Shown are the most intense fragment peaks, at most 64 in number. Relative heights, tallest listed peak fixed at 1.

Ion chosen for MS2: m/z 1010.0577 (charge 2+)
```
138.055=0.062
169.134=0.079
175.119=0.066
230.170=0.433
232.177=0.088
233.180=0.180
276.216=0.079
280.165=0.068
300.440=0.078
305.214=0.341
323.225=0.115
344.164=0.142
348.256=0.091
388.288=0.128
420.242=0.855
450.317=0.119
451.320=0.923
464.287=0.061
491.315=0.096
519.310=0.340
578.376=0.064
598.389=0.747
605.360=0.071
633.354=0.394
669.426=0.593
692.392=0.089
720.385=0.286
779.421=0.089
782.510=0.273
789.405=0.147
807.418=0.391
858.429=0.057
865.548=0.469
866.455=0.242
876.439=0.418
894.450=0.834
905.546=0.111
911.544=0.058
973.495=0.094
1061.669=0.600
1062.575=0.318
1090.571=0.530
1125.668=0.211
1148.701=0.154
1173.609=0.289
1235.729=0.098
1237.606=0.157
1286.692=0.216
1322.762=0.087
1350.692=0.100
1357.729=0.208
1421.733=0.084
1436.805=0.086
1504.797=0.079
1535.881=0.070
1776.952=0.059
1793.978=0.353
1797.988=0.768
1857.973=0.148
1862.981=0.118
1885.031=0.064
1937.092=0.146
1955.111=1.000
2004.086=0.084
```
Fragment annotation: 305.214 whole tag, 344.164 int PVM(+15.99), 420.242 b1, 451.320 y1, 491.315 a2, 519.310 b2, 598.389 y2, 605.360 a3, 633.354 b3, 669.426 y3, 692.392 a4, 720.385 b4, 779.421 a5, 782.510 y4, 789.405 b5-H2O, 807.418 b5, 865.548 y5-CH4SO, 866.455 a6, 876.439 b6-H2O, 894.450 b6, 973.495 b7-H2O, 1061.669 y7-CH4SO, 1062.575 a8, 1090.571 b8, 1125.668 y7, 1148.701 y8-CH4SO, 1173.609 b9-CH4SO, 1235.729 y9-CH4SO, 1237.606 b9, 1286.692 b10-CH4SO, 1322.762 y10-CH4SO, 1350.692 b10, 1357.729 b11-CH4SO, 1421.733 b11, 1436.805 y11-CH4SO, 1504.797 b12-CH4SO, 1535.881 y12-CH4SO
Peptide call: (+304.21)-DVNSSSPVM(+15.99)LAFK(+304.21)
Confidence: 99%
Close rivals: n/a
PTMs: a TMTpro tag on the N-terminus, oxidation on M9 and a TMTpro tag on K13 | Calculated monoisotopic mass: 2018.1004 Da | Bonds covered: 11 of 12 | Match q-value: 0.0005 | Source protein: Translin-associated protein X (TSNAX, Q99598) | Position in protein: 28-40 | Neutral mass: 2018.101 Da | Order taken from the database: P7-V8

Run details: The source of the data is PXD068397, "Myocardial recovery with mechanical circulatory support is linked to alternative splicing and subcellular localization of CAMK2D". The sample analysed here came from Homo sapiens. The study seeks molecular signatures of myocardial recovery (reverse remodeling) after left ventricular assist device support in heart failure. Paired pre- and post-LVAD myocardial samples from responders and non-responders, plus non-failing control hearts, were profiled by RNA-seq and TMT proteomics and phosphoproteomics, with follow-up in rodent cardiomyocytes and engineered heart tissues. The digesting enzyme was trypsin. The instrument in this experiment was Q Exactive HF-X. The software merged each recognised isotope cluster into one peak at charge 1.